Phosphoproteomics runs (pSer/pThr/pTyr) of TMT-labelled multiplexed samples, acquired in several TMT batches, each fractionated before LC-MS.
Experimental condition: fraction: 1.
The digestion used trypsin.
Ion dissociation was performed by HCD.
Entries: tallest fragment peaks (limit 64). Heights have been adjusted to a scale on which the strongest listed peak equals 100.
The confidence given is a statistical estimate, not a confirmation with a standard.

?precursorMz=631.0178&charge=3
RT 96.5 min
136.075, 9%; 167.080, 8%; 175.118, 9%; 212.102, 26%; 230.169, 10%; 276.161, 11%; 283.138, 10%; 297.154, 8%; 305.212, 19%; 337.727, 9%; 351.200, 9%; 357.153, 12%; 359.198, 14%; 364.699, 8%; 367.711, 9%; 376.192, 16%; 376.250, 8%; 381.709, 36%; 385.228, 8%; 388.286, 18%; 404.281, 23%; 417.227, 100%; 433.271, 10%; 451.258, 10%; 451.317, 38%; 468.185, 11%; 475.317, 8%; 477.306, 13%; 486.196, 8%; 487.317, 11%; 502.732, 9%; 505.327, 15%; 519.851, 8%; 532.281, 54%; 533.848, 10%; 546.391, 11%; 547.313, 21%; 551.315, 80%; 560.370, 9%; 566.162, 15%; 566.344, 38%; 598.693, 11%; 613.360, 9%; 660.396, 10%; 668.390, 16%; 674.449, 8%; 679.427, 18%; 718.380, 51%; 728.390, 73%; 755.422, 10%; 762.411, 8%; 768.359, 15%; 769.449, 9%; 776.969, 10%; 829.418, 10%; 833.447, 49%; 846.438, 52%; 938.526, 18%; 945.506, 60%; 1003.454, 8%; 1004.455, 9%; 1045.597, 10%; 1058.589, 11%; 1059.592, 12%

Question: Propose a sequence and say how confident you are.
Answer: (tmtpro)-VM(ox)PNAIVQSVGVSGGR [very strong]

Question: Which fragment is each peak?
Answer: 175.118 (y1+); 283.138 (PNA internal); 305.212 (intact tag); 376.192 (y4+); 404.281 (b1+); 487.317 (b2-CH4SO+); 532.281 (y6+); 551.315 (b2+); 718.380 (y8+); 762.411 (b4+); 769.449 (b5-CH4SO+); 829.418 (y9-NH3+); 833.447 (b5+); 846.438 (y9+); 945.506 (y10+); 1045.597 (b7+); 1058.589 (y11+); 1059.592 (y11+ M+1)

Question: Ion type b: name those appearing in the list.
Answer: b1, b2, b4, b5 and b7.

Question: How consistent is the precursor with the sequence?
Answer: A theoretical m/z of 631.0179 puts the error at -0.1 ppm.

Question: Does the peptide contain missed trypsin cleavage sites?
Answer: There are none.